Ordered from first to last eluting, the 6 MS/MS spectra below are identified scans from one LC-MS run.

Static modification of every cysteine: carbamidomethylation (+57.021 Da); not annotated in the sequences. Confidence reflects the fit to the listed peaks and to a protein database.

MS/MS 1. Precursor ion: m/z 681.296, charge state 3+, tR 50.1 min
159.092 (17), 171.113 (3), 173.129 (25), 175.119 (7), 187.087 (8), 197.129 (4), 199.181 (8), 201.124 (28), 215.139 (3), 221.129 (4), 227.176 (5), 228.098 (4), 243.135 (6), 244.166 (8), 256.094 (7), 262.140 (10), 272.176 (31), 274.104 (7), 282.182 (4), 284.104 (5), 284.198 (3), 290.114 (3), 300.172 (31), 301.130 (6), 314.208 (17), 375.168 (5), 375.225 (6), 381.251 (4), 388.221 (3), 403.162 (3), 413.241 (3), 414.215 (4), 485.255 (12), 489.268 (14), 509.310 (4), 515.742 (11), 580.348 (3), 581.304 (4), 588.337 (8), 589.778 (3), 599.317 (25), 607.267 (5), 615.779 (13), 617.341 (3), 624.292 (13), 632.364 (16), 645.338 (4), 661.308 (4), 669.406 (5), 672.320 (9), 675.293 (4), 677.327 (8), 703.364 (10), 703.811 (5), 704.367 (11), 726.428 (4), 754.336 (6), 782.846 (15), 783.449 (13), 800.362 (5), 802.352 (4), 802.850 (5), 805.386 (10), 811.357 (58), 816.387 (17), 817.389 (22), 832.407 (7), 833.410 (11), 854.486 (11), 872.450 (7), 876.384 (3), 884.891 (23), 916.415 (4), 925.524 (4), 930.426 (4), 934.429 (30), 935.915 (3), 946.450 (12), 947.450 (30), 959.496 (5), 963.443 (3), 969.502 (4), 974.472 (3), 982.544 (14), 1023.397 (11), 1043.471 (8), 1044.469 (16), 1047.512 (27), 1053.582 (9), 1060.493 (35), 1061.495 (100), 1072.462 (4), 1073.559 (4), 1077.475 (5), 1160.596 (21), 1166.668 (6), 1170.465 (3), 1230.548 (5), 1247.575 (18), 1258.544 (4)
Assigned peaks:
175.119  y1
599.317  y5
515.742  y8++
703.811  y11++
754.336  y12++
782.846  y13++
811.357  y14++
884.891  y15++
274.104  b3
581.304  y5-H2O
802.352  y14-H2O++
802.850  y14-NH3++
876.384  y15-NH3++
256.094  b3-H2O
403.162  b4-H2O
675.293  parent-H2O+++
Putative IDs:
#1 N(+0.98)GTFGGTFNDCRDPTPER 0.90
Calculated mass: 2040.8596 Da
Stretches of unproven order: N1-T3, F8-D10, C11-D13, P14-E17

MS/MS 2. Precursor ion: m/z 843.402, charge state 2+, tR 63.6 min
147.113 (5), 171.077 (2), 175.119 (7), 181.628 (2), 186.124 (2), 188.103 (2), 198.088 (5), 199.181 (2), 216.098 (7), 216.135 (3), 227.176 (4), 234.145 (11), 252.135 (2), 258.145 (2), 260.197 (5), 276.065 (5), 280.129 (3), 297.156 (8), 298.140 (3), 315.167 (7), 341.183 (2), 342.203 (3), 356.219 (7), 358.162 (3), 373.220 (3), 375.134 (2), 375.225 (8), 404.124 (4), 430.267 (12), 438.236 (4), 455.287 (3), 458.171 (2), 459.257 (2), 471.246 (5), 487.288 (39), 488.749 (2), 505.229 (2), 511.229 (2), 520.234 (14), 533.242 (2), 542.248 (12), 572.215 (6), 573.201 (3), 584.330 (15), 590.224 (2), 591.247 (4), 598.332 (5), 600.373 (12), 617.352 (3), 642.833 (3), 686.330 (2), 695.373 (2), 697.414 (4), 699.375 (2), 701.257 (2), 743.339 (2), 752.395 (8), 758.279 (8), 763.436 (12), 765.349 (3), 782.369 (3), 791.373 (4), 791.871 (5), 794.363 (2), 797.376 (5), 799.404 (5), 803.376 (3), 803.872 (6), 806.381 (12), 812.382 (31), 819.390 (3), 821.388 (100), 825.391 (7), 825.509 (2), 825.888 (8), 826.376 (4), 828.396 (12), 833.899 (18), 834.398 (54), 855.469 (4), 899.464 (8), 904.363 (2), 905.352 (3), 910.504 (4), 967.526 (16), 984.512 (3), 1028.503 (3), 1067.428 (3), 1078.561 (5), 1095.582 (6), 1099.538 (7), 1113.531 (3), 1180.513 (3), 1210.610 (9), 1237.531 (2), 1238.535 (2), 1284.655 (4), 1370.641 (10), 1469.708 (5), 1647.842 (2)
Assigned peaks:
147.113  y1
234.145  y2
430.267  y4
487.288  y5
600.373  y6
763.436  y7
910.504  y8
967.526  y9
1095.582  y10
1210.610  y11
1370.641  y12
1469.708  y13
216.098  b2
315.167  b3
590.224  b5
216.135  y2-H2O
373.220  y7-H2O++
1078.561  y10-NH3
198.088  b2-H2O
297.156  b3-H2O
298.140  b3-NH3
458.171  b4-NH3
572.215  b5-H2O
573.201  b5-NH3
701.257  b6-NH3
758.279  b7-NH3
904.363  b8-H2O
905.352  b8-NH3
1067.428  b9-H2O
1180.513  b10-H2O
1237.531  b11-H2O
188.103  a2
833.899  parent-H2O++
834.398  parent-NH3++
276.065  internal CD
341.183  internal GPVS
375.134  internal VCD
404.124  internal CDQ
1238.535  b11-H2O M+1
Putative IDs:
#1 QSVCDQGFYIGPVSK selected as M+1 0.90
Calculated mass: 1683.7927 Da
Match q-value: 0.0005
Stretches of unproven order: Q1-S2, P12-V13

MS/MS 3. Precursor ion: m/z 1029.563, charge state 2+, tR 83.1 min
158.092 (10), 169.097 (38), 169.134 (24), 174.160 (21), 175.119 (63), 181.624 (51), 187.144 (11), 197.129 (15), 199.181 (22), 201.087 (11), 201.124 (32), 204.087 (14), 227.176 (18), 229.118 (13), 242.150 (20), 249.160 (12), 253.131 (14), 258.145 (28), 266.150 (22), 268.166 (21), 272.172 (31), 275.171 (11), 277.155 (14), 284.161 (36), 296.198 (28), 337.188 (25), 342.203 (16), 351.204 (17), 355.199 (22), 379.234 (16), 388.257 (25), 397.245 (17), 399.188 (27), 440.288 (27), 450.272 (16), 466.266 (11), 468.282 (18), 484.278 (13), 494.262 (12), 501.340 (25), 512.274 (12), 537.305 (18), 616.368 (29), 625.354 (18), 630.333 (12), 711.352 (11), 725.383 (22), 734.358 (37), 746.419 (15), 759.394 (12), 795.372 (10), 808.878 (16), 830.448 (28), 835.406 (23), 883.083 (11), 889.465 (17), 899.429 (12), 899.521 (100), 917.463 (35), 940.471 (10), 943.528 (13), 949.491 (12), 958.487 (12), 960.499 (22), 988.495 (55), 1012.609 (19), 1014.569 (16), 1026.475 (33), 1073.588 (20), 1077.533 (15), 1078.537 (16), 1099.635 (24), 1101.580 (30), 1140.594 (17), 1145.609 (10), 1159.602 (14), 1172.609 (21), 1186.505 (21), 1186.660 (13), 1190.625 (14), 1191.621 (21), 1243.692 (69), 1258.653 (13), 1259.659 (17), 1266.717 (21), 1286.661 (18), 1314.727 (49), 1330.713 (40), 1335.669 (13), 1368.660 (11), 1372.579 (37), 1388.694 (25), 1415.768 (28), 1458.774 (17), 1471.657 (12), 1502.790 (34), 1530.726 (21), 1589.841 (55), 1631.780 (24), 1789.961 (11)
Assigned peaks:
275.171  y2
388.257  y3
501.340  y4
616.368  y5
899.521  y8
1012.609  y9
1099.635  y10
1186.660  y11
1243.692  y12
1314.727  y13
1415.768  y14
1589.841  y16
1789.961  y18
169.097  b2
268.166  b3
355.199  b4
468.282  b5
958.487  b11
258.145  y2-NH3
337.188  b4-H2O
450.272  b5-H2O
537.305  b6-H2O
725.383  b8-H2O
940.471  b11-H2O
1140.594  b13-H2O
440.288  a5
266.150  internal PVS-H2O
284.161  internal PVS
342.203  internal DLL
397.245  internal PVSL
399.188  internal PSVD
484.278  internal PVSLS
512.274  internal PSVDL
625.354  internal PSVDLL
Putative IDs:
#1 APVSLSSTAGSSLPSVDLLQK selected as M+1 0.99
Calculated mass: 2056.1052 Da
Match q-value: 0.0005
Stretches of unproven order: A1-P2, P14-V16, Q20-K21

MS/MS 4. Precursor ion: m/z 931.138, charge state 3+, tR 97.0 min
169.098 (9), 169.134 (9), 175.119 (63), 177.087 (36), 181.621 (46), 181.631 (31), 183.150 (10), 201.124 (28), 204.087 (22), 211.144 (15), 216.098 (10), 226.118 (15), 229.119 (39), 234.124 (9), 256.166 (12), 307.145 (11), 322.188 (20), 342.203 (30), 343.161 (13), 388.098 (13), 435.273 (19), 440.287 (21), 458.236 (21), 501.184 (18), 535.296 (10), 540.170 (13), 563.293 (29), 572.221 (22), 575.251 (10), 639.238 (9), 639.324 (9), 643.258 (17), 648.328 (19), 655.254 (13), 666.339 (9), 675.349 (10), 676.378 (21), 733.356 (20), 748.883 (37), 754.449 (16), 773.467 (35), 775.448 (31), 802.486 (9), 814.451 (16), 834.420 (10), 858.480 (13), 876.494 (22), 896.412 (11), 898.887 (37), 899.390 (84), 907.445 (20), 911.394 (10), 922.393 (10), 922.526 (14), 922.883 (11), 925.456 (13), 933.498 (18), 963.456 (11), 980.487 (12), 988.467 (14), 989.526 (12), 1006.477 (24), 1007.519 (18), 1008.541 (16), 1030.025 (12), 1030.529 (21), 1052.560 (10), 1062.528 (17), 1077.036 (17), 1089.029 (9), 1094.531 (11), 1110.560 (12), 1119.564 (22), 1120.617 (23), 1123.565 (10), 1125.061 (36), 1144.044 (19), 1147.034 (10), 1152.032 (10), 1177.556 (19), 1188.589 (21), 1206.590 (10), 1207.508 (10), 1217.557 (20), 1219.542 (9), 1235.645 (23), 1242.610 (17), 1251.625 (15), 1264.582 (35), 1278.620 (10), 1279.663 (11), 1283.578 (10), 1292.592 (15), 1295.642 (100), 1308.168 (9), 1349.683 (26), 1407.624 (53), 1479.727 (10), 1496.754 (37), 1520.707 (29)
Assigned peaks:
177.087  y2
733.356  y7
1295.642  y12
648.328  y12++
256.166  b3
676.378  b7
775.448  b8
876.494  b9
1120.617  b11
1235.645  b12
1349.683  b13
675.349  b13++
1496.754  b14
748.883  b14++
1030.025  b19++
1251.625  b23++
1308.168  b24++
1278.620  y12-NH3
639.324  y12-H2O++
858.480  b9-H2O
989.526  b10-H2O
666.339  b13-H2O++
1479.727  b14-NH3
1242.610  b23-H2O++
925.456  parent-NH3+++
343.161  internal LDN
563.293  internal PTNLH
1030.529  b19++ M+1
Putative IDs:
#1 AALPSHVVTMLDNFPTNLHPMSQLSA 0.90
Calculated mass: 2790.3833 Da
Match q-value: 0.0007
Peptide ends: one end was not made by the enzyme
Stretches of unproven order: A1-L3, P4-V7, M10-L11, P15-H19, P20-Q23, S25-A26

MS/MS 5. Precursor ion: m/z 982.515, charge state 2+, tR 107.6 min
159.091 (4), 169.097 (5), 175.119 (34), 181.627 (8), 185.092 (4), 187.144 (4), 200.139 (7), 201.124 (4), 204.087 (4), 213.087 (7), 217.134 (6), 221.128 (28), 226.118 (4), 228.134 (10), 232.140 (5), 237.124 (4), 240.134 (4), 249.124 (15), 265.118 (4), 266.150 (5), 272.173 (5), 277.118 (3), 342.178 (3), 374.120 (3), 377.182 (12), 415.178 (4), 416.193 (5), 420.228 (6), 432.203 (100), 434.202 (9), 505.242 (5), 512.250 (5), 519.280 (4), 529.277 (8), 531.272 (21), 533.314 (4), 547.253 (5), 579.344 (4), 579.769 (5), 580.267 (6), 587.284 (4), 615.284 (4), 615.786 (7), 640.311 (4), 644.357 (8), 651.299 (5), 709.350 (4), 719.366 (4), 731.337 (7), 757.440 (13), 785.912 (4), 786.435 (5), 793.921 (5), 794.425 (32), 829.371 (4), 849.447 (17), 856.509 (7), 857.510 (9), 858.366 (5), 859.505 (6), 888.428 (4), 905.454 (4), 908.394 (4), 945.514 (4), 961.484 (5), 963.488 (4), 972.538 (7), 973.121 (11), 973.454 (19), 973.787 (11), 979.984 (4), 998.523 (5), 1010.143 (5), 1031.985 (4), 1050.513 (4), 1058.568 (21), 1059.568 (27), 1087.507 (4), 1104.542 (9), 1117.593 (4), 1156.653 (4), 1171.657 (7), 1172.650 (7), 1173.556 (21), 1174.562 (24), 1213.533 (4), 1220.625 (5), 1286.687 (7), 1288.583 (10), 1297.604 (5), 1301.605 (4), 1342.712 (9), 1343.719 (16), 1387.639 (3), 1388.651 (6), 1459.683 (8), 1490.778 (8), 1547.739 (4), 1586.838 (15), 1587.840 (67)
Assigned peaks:
175.119  y1
432.203  y3
531.272  y4
644.357  y5
757.440  y6
856.509  y7
1058.568  y9
1171.657  y10
1342.712  y12
1586.838  y14
793.921  y14++
249.124  b2
377.182  b3
905.454  b8
415.178  y3-NH3
888.428  b8-NH3
221.128  a2
416.193  internal PFGN
529.277  internal PFGNI
794.425  y14++ M+1
857.510  y7 M+1
1059.568  y9 M+1
1172.650  y10 M+1
1343.719  y12 M+1
1587.840  y14 M+1
Putative IDs:
#1 TFQPFGNISDVLLVPCR selected as M+1 0.98
Calculated mass: 1962.0033 Da
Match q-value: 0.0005
Stretches of unproven order: T1-F2, P4-F5, G6-N7, S9-D10, P15-C16

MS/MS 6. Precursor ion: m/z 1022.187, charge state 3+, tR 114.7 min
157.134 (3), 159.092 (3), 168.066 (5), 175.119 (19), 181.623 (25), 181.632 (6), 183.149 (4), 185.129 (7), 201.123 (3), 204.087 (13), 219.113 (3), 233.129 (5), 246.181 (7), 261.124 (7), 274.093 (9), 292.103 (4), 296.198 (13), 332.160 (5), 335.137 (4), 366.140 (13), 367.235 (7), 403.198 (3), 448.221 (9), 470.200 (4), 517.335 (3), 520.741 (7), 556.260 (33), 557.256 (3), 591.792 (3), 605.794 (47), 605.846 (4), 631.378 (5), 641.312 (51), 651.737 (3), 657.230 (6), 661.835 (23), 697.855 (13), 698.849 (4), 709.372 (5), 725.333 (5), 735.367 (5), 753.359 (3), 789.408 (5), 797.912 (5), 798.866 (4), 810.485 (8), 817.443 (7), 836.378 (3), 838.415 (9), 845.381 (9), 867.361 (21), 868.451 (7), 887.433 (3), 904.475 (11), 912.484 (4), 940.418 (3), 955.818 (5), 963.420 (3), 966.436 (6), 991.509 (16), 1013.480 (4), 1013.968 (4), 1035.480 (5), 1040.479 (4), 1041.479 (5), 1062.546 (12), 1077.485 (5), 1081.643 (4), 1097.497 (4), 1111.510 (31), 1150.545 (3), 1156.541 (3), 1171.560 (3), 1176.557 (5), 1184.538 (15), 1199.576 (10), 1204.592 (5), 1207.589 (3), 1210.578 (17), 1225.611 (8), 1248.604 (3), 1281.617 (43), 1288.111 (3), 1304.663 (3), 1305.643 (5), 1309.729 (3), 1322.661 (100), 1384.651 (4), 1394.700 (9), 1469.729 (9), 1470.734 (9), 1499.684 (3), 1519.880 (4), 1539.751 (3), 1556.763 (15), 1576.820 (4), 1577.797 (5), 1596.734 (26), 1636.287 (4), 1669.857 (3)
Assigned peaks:
246.181  y2
517.335  y5
631.378  y6
817.443  y8
904.475  y9
991.509  y10
1062.546  y11
1225.611  y12
1322.661  y13
661.835  y13++
1469.729  y14
735.367  y14++
1556.763  y15
1669.857  y16
709.372  b6
838.415  b7
1040.479  b9
1111.510  b10
1210.578  b11
1281.617  b12
1394.700  b13
1207.589  y12-H2O
1304.663  y13-H2O
1305.643  y13-NH3
1576.820  b15-H2O
1577.797  b15-NH3
183.149  a2
332.160  internal SFP
725.333  internal PQCPLE
1041.479  b9 M+1
1470.734  y14 M+1
Putative IDs:
#1 IPQCPLESDAVALLSFPYASSGENTGIVK selected as M+1 0.95
Calculated mass: 3062.5271 Da
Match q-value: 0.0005
Stretches of unproven order: I1-L6, S8-D9, G22-E23, T25-I27, V28-K29

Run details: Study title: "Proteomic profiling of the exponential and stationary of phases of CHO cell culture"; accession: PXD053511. Derived from Cricetulus griseus. Sample details: strain: CHO-K1GS (non-antibody producing); material: cell pellet; medium: CD FortiCHO with 4 mM L-glutamine; treatment: cycloheximide before harvest; dose: 100 µg/ml for 5 min; time: 96 h (exponential phase). Proteins were proteolysed with trypsin. Instrument used: Orbitrap Eclipse. Fragmentation used: HCD.